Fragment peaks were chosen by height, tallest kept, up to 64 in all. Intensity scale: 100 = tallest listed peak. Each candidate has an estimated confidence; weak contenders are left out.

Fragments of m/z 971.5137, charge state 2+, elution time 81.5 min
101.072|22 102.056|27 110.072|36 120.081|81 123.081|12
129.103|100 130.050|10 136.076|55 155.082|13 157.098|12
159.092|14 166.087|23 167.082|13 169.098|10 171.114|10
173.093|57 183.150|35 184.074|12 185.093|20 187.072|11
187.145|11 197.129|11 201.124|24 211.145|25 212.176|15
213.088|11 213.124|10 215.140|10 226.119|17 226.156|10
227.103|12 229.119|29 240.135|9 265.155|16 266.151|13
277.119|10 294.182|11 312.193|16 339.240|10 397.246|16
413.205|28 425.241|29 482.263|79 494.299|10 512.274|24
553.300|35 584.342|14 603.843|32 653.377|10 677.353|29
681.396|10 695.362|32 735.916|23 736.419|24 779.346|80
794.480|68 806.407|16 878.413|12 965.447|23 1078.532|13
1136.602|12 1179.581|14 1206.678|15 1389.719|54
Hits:
  (-17.03)-QSLLGAPLTLSVPSSHHQS, 0.90
Mods: cyclisation to pyroglutamate on the N-terminus; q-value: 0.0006; Neutral mass: 1941.013 Da
Peak labels: 779.346 y7, 878.413 y8, 965.447 y9, 1078.532 y10, 1179.581 y11, 1389.719 y13, 695.362 y13^2+, 425.241 b4, 482.263 b5, 553.300 b6, 397.246 a4, 226.119 int. GAP, 294.182 int. PLT-18, 312.193 int. PLT, 101.072 imm(Q), 110.072 imm(H)

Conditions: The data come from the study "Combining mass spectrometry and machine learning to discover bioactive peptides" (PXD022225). The sample originates from Mus musculus. Conditions of this sample: material: brain; strain: C57BL/KS; genotype: Lepr db/+; health: lean control; time: age 15 weeks. The peptides were analyzed without enzymatic digestion. How were the ions fragmented? By HCD.